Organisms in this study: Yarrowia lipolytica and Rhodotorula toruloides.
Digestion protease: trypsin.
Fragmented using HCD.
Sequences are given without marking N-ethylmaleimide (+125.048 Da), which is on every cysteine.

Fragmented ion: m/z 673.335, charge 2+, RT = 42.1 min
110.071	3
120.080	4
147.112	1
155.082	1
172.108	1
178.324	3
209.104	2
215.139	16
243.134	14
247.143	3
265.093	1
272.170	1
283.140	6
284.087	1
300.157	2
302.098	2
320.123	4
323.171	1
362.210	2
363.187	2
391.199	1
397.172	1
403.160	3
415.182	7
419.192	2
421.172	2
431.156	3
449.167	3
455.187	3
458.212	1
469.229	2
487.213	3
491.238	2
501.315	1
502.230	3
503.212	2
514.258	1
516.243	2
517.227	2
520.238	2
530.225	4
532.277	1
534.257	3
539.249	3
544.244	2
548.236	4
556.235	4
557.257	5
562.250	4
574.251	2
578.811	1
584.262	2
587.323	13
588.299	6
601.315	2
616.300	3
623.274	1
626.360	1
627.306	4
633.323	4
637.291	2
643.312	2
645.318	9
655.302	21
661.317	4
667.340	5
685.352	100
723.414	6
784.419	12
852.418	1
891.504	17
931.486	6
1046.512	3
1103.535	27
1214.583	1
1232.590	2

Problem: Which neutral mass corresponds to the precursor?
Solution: First m/z − 1.00728, then × 2: 1344.655 Da.

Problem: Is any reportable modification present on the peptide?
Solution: No reportable modification.

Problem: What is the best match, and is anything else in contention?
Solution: LEGDFVPPQSEK [99%]

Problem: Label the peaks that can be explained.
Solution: 120.080 -> imm. F, 147.112 -> y1, 215.139 -> a2, 243.134 -> b2, 247.143 -> FV internal, 284.087 -> EGD-H2O internal, 300.157 -> b3, 302.098 -> EGD internal, 320.123 -> GDF internal, 323.171 -> PPQ internal, 363.187 -> y3, 397.172 -> b4-H2O, 415.182 -> b4, 419.192 -> GDFV internal, 449.167 -> EGDF internal, 534.257 -> a5, 539.249 -> PPQSE internal, 544.244 -> b5-H2O, 562.250 -> b5, 588.299 -> y5, 633.323 -> a6, 643.312 -> b6-H2O, 661.317 -> b6, 667.340 -> y6-H2O, 685.352 -> y6, 784.419 -> y7, 931.486 -> y8, 1046.512 -> y9, 1103.535 -> y10, 1232.590 -> y11

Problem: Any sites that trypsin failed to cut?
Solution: It has none.